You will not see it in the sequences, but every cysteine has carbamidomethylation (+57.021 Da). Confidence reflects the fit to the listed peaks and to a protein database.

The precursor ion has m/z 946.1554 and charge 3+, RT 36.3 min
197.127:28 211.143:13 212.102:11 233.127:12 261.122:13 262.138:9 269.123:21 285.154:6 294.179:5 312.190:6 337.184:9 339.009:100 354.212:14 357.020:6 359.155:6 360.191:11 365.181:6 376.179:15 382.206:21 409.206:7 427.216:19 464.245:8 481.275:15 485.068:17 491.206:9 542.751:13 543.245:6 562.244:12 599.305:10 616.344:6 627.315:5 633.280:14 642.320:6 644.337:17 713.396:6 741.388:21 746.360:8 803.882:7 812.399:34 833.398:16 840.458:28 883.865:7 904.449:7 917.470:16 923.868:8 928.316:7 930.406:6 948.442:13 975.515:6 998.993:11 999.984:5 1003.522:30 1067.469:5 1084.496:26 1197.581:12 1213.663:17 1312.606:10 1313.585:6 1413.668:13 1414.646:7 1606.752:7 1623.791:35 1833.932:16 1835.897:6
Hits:
* VPYPNGIVYPLPLTDIHNSLAADNDK (99%)
Mods: none
Molecular formula: C129H198N32O40
Precursor mass error: +0.0 ppm
Intensity explained: 69%
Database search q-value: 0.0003
Taxon: Plasmodium falciparum
Annotation:
1623.791  y15
812.399  y15++
1003.522  b9
840.458  b8
197.127  b2
1084.496  y10
269.123  internal-PNG
382.206  internal-PNGI
741.388  b7
427.216  internal-PLTD
1213.663  b11
644.337  internal-PNGIVY
917.470  y17++
1833.932  y17
833.398  y8
481.275  internal-PNGIV
376.179  y3
633.280  y6
542.751  y10++
211.143  internal-PL
1413.668  y13
261.122  internal-PY
562.244  y5
1197.581  y11
233.127  internal-PY-CO
360.191  b3
212.102  internal-PN
998.993  y18++
1312.606  y12
262.138  y2
491.206  y4
746.360  y7
1606.752  y15-NH3
803.882  y15-NH3++
713.396  a7
642.320  internal-PYPNGI
930.406  y9-NH3
359.155  y3-NH3
285.154  internal-NGI
312.190  internal-PLT
1067.469  y10-NH3
294.179  internal-PLT-H2O

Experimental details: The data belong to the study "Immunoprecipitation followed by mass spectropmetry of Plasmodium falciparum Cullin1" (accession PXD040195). organism=Plasmodium falciparum 3D7. The sample was digested using trypsin. The spectra come from Q Exactive HF, and fragmentation was by HCD.